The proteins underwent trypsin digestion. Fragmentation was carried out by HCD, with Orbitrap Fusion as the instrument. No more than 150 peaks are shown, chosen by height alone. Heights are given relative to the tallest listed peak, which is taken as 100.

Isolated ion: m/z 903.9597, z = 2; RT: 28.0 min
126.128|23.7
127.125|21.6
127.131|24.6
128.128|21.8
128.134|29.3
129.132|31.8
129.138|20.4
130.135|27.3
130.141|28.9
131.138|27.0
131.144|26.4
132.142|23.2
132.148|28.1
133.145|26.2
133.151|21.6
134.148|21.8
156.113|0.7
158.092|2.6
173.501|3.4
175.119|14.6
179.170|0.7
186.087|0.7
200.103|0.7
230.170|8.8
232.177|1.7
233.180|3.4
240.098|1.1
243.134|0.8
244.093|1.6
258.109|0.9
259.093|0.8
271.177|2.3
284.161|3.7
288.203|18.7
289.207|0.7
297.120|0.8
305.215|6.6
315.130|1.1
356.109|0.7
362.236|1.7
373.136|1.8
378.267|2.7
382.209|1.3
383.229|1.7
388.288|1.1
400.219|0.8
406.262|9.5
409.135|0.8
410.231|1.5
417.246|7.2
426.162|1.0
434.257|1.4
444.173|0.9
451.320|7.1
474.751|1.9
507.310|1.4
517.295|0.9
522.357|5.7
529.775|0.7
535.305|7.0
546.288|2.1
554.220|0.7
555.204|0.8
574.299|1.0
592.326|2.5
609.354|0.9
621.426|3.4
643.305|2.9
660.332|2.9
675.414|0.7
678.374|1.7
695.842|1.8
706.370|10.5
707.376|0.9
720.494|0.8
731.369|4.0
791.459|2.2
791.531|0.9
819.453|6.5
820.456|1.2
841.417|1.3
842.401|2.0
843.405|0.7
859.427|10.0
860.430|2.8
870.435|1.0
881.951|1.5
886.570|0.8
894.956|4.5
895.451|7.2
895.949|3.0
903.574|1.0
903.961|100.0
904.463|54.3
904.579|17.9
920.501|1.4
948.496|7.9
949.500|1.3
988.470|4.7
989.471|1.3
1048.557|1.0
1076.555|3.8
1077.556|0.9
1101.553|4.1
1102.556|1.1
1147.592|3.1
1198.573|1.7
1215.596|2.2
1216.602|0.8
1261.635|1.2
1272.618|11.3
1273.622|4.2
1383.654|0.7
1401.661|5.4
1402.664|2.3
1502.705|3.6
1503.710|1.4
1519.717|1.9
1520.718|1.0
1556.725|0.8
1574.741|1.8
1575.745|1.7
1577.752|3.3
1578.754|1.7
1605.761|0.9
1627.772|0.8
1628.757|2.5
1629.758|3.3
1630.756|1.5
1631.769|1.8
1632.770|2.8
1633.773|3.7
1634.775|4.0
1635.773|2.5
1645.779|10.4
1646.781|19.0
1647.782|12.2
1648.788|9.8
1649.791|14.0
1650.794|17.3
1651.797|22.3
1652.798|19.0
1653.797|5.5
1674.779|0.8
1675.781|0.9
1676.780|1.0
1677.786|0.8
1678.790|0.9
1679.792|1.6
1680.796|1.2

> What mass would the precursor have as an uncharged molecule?
1805.905 Da, where the mass equals 2 times (m/z − 1.00728).

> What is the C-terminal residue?
Arginine, i.e. R.

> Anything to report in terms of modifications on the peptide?
Yes. What should be reported: a TMTpro tag on the N-terminus.

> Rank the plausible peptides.
[TMTpro]-TEGNLEQANEELR [99%]

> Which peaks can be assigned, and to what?
y1 (175.119) | y2 (288.203) | y3 (417.246) | y4 (546.288) | y5 (660.332) | y6 (731.369) | y7 (859.427) | y8 (988.470) | y9 (1101.553) | y10 (1215.596) | y11 (1272.618) | y12 (1401.661) | b1 (406.262) | b2 (535.305) | b3 (592.326) | b4 (706.370) | b5 (819.453) | b6 (948.496) | b7 (1076.555) | b8 (1147.592) | b9 (1261.635) | b11 (1519.717) | y1-NH3 (158.092) | y2-NH3 (271.177) | y3-NH3 (400.219) | y5-NH3 (643.305) | y7-H2O (841.417) | y7-NH3 (842.401) | y10-NH3 (1198.573) | y12-H2O (1383.654) | b2-H2O (517.295) | b11-NH3 (1502.705) | a1 (378.267) | a2 (507.310) | a4 (678.374) | a5 (791.459) | a6 (920.501) | a7 (1048.557) | prec-H2O++ (894.956) | prec-NH3++ (895.451) | prec++ (903.961) | internal-AN (186.087) | internal-QA (200.103) | internal-EQ-H2O (240.098) | internal-LE (243.134) | internal-NE (244.093) | internal-EQ (258.109) | internal-EE (259.093) | internal-ANE-H2O (297.120) | internal-ANE (315.130) | internal-NEE (373.136) | internal-ANEE (444.173) | cleaved tag (305.215) | reporter ion (126.128) | reporter ion (127.125) | reporter ion (127.131) | reporter ion (128.128) | reporter ion (128.134) | reporter ion (129.132) | reporter ion (129.138) | reporter ion (130.135) | reporter ion (130.141) | reporter ion (131.138) | reporter ion (131.144) | reporter ion (132.142) | reporter ion (132.148) | reporter ion (133.145) | reporter ion (133.151) | reporter ion (134.148) | y2 isotope (289.207) | b4 isotope (707.376) | b5 isotope (820.456) | y7-NH3 isotope (843.405) | y7 isotope (860.430) | prec-NH3++ isotope (895.949) | prec++ isotope (904.463) | b6 isotope (949.500) | y8 isotope (989.471) | b7 isotope (1077.556) | y9 isotope (1102.556) | y10 isotope (1216.602) | y11 isotope (1273.622) | y12 isotope (1402.664) | b11-NH3 isotope (1503.710) | b11 isotope (1520.718)

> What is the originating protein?
Voltage-dependent L-type calcium channel subunit alpha-1C (Cacna1c, P22002), residues 1603 to 1615; the same sequence is also encoded elsewhere (other genes: 2).

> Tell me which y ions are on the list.
y1, y2, y3, y4, y5, y6, y7, y8, y9, y10, y11 and y12.

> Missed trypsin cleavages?
None.

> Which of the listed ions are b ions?
b1, b2, b3, b4, b5, b6, b7, b8, b9 and b11.